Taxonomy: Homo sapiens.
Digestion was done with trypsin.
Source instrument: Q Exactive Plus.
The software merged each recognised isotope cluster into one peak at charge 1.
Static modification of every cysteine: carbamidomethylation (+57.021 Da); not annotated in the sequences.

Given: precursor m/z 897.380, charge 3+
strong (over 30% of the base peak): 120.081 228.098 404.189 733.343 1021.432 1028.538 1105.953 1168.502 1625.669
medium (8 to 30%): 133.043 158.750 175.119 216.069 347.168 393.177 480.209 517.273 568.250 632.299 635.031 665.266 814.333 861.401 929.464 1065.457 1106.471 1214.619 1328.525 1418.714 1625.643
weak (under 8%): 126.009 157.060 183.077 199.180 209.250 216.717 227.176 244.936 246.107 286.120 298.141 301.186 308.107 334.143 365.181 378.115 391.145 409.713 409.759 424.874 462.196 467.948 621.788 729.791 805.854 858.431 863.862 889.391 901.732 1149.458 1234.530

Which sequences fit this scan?
SSAFSPLGGCTPAECFCQTDIGGDR (prob. 99%)

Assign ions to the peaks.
{"y14": 1625.669, "y4": 404.189, "y7": 733.343, "Imm-F": 120.081, "y9": 1021.432, "y20^2": 1105.953, "y10": 1168.502, "b3-H2O": 228.098, "y1": 175.119, "y5": 517.273, "y8": 861.401, "y6": 632.299, "y11": 1328.525, "y3": 347.168, "Imm-C(cam)": 133.043, "b5": 480.209, "b11": 1065.457, "b4": 393.177, "a4": 365.181, "b2-H2O": 157.060, "int PAE": 298.141, "int CF": 308.107, "b5-H2O": 462.196, "b3": 246.107, "y15^2": 863.862}

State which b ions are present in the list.
b3, b4, b5 and b11.

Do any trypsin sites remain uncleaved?
No, none.